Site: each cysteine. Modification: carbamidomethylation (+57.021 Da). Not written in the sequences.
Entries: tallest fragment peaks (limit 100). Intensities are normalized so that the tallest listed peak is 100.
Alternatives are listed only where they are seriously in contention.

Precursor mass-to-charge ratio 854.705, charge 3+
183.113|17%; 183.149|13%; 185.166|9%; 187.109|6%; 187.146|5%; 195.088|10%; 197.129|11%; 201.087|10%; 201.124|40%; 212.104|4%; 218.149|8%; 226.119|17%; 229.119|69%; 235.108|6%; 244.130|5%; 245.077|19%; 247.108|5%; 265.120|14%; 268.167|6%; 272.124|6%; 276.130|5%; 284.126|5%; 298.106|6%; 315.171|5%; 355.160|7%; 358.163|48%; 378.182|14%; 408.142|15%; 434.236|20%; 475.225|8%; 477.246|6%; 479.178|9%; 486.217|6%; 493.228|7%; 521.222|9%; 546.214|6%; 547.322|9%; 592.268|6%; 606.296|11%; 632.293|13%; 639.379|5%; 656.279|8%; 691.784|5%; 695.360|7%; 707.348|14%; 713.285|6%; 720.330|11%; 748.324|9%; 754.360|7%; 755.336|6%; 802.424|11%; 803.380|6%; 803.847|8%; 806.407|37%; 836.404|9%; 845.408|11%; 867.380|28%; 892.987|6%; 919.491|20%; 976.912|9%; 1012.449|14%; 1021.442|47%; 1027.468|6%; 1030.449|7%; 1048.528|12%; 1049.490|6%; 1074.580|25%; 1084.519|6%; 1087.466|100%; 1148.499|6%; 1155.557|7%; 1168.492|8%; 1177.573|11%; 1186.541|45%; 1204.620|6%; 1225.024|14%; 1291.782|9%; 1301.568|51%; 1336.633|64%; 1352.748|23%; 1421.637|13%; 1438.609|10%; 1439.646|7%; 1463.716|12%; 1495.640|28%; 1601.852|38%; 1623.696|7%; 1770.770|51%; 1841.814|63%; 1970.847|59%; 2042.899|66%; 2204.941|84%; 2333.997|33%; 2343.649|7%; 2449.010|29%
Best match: LDEYAEAFQGHDVGYCCLGTTR (99%)
PTMs: only the fixed ones
Backbone bonds with an ion: 18 of 21
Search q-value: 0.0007
Source protein: Protein HTATIP2 (htatip2, Q90Z77)
Position in protein: 71-92
Organism: Danio rerio
Observed mass: 2561.093 Da
Residues whose order the peaks leave open: G19-R22
Peak annotations: 195.09 [GH internal]; 201.09 [AE internal]; 201.12 [a_2]; 229.12 [b_2]; 235.11 [YA internal]; 245.08 [DE internal]; 272.12 [AEA internal]; 358.16 [b_3]; 408.14 [DEY internal]; 434.24 [y_4]; 479.18 [DEYA internal]; 493.23 [a_4]; 521.22 [b_4]; 547.32 [y_5]; 592.27 [b_5]; 707.35 [y_6]; 748.32 [y_13(2+)]; 803.85 [y_14-17(2+)]; 867.38 [y_7]; 976.91 [y_17-18(2+)]; 1012.45 [y_8-18]; 1021.44 [y_18(2+)]; 1030.45 [y_8]; 1087.47 [y_9]; 1186.54 [y_10]; 1225.02 [y_21(2+)]; 1301.57 [y_11]; 1438.61 [y_12]; 1495.64 [y_13]; 1623.70 [y_14]; 1770.77 [y_15]; 1841.81 [y_16]; 1970.85 [y_17]; 2204.94 [y_19]; 2334.00 [y_20]; 2449.01 [y_21]

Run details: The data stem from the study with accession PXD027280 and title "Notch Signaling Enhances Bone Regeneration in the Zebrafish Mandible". The biological material was derived from Danio rerio. Experimental condition: material: regenerating mandible tissue. Proteins were cut into peptides with trypsin. Acquisition was done on Q Exactive HF. Fragments with a clear isotope pattern were recalculated as singly charged ions.